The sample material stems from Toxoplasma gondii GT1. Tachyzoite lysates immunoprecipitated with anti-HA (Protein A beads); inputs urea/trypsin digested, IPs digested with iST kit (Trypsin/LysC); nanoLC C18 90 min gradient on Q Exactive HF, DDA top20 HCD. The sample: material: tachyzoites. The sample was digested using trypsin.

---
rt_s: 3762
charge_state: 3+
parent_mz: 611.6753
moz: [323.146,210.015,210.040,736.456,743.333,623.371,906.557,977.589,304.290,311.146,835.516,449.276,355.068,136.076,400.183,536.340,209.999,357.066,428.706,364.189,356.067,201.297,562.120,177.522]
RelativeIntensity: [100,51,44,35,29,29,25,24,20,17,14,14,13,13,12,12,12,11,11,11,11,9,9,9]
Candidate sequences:
1. AQNAETGALAAVLSYILK (prob. 90%)
Matched intensity: 34%; From protein: Coatomer subunit gamma (TGGT1_273370, S7V3E5); Protein positions: 887-904; Neutral mass: 1832.004 Da; Order not shown by the fragments: A1-A8, Y15-K18
Labelled peaks: y4 = 536.340; y5 = 623.371; y6 = 736.456; y7 = 835.516; y8 = 906.557; y9 = 977.589; b8 = 743.333; imm. Y = 136.076